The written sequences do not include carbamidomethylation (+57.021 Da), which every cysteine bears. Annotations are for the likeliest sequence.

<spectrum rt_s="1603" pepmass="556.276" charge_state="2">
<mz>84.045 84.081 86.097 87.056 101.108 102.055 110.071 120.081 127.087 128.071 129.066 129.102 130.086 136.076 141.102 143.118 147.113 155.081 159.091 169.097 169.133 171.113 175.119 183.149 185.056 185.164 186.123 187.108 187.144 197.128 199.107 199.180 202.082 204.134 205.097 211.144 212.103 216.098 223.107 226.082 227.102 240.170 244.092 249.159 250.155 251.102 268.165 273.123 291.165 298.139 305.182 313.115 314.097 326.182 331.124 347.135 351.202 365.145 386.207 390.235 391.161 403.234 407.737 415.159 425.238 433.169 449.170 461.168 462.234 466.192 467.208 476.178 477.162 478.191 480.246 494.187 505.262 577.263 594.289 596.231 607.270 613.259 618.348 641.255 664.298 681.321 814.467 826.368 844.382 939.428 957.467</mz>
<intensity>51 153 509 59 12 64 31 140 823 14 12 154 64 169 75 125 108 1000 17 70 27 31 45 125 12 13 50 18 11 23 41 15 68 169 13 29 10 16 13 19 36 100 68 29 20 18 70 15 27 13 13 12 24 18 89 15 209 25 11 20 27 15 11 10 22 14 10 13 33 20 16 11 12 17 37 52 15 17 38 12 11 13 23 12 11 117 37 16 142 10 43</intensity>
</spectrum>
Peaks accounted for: 84.045 -> imm. E-18; 84.081 -> imm. K-17; 86.097 -> imm. L/I; 87.056 -> imm. N; 101.108 -> imm. K; 102.055 -> imm. E; 120.081 -> imm. F; 127.087 -> a2; 129.102 -> y1-18; 130.086 -> y1-17; 136.076 -> imm. Y; 147.113 -> y1; 155.081 -> b2; 183.149 -> int(PI-28); 186.123 -> y2-18; 187.108 -> y2-17; 202.082 -> int(SN); 204.134 -> y2; 205.097 -> int(FG); 211.144 -> int(PI); 216.098 -> int(NE-28); 223.107 -> int(YS-28); 226.082 -> int(NE-18); 240.170 -> a3; 244.092 -> int(NE); 250.155 -> b3-18; 251.102 -> int(YS); 268.165 -> b3; 313.115 -> int(SNE-18); 331.124 -> int(SNE); 347.135 -> int(YSN-18); 351.202 -> y3; 365.145 -> int(YSN); 391.161 -> int(NEF); 462.234 -> y4-18; 478.191 -> int(SNEF); 480.246 -> y4; 494.187 -> int(YSNE); 577.263 -> y5-17; 594.289 -> y5; 664.298 -> y6-17; 681.321 -> y6; 826.368 -> y7-18; 844.382 -> y7; 957.467 -> y8
Suggested sequence: GPIYSNEFGK
Conf.: confident, 99%
PTMs: none
Bond coverage: 8 of 9
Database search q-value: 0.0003
Residues the ladder does not order: G1-P2

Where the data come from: Digestion of the proteins employed trypsin. Fragmented by HCD.